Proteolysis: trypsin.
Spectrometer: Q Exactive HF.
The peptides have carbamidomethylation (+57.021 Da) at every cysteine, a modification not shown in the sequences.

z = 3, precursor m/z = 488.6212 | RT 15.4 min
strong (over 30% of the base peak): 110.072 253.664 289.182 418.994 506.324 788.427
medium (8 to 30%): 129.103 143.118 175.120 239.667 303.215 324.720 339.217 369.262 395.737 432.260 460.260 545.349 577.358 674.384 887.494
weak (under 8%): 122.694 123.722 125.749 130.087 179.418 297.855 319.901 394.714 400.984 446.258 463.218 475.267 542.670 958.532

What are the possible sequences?
- RLVHAVNEIEKR, 99%

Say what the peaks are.
110.072 -> Imm-H, 175.120 -> y1, 253.664 -> b4++, 289.182 -> b5++, 303.215 -> y2, 369.262 -> b3, 394.714 -> y6++, 395.737 -> b7++, 432.260 -> y3, 460.260 -> b8++, 506.324 -> b4, 545.349 -> y4, 577.358 -> b5, 674.384 -> y5, 788.427 -> y6, 887.494 -> y7, 958.532 -> y8

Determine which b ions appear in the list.
b3, b4, b5, b7 and b8.

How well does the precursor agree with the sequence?
The error is +3.4 ppm relative to the theoretical m/z of 488.6196.

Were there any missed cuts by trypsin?
2 found, after R1 and K11.

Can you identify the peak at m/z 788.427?
The signal at m/z 788.427 is annotated y6: the last 6 residues (NEIEKR), charge 1+.